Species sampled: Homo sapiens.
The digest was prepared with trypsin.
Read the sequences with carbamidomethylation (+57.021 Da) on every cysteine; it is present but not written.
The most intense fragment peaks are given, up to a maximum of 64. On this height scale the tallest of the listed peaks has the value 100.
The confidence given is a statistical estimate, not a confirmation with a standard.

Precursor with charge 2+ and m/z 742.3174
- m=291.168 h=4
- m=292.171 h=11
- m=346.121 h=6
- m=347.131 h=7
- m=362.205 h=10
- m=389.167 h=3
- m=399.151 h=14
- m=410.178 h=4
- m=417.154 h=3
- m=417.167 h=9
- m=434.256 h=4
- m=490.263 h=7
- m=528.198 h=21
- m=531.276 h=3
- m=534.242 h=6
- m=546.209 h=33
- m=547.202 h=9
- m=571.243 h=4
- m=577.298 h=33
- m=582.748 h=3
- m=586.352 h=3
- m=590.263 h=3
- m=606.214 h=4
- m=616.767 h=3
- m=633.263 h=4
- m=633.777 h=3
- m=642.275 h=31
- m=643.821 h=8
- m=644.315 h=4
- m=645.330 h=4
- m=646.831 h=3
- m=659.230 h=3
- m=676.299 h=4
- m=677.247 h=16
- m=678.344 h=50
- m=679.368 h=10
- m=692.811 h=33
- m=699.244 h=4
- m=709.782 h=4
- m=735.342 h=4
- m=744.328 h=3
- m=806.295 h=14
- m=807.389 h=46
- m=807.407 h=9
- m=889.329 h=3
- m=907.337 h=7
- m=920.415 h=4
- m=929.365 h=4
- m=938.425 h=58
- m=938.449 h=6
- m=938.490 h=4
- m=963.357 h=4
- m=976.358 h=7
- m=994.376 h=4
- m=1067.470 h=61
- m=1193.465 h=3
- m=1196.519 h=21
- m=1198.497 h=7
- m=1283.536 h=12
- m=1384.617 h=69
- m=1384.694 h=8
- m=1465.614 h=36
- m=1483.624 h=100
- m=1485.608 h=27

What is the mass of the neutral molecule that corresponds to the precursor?
1482.620 Da; that is (m/z − 1.00728) times 2.

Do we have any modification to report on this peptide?
No.

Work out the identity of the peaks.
{"291.168": "y3", "362.205": "y4", "490.263": "y5", "577.298": "y6", "678.344": "y7", "807.389": "y8", "938.425": "y9", "1067.470": "y10", "534.242": "y10 2+", "1196.519": "y11", "1283.536": "y12", "642.275": "y12 2+", "417.167": "b4", "546.209": "b5", "677.247": "b6", "806.295": "b7", "907.337": "b8", "994.376": "b9", "1193.465": "b11", "920.415": "y9-H2O", "633.263": "y12-H2O 2+", "399.151": "b4-H2O", "528.198": "b5-H2O", "659.230": "b6-H2O", "889.329": "b8-H2O", "976.358": "b9-H2O", "389.167": "a4", "1483.624": "precursor"}

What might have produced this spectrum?
#1 AESEEMETSQAGSK: 99%

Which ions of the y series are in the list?
y3, y4, y5, y6, y7, y8, y9, y10, y11 and y12.

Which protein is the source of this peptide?
Heat shock 70 kDa protein 4 (HSPA4, P34932), residues 544 to 557.

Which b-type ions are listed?
b4, b5, b6, b7, b8, b9 and b11.

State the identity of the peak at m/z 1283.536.
m/z 1283.536 is identified as y12, representing the last 12 residues (SEEMETSQAGSK), charge 1+.